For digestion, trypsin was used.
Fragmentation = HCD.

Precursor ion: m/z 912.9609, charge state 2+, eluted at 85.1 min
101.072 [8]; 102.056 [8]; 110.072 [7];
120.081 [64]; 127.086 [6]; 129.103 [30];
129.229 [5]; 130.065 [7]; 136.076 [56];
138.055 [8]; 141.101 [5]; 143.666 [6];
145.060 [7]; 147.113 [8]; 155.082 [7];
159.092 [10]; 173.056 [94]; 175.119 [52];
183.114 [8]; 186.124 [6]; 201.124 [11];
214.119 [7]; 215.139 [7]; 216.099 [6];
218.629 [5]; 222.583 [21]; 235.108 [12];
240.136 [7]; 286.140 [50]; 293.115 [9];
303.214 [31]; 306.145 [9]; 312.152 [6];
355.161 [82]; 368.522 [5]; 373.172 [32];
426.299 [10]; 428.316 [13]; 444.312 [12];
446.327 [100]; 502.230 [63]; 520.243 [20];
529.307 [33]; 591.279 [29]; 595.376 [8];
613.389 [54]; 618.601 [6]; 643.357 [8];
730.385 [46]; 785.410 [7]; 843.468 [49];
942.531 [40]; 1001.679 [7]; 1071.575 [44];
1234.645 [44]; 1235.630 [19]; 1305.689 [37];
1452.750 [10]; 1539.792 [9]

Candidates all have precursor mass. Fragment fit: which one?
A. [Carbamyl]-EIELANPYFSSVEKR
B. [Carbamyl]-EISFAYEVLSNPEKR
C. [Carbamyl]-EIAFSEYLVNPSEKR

Option B. Matched b and y ions per candidate: 5 for A, 17 for B and 9 for C.

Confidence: very high, 99%
Matched peaks:
175.12  y1
303.21  y2
529.31  y4
643.36  y5
730.39  y6
843.47  y7
942.53  y8
1071.58  y9
1234.65  y10
1305.69  y11
1452.75  y12
1539.79  y13
173.06  b1
286.14  b2
373.17  b3
520.24  b4
591.28  b5
355.16  b3-H2O
502.23  b4-H2O
145.06  a1
183.11  int(IS-H2O)
201.12  int(IS)
235.11  int(SF)
293.12  int(YE)
306.15  int(SFA)
102.06  immonium E
120.08  immonium F
136.08  immonium Y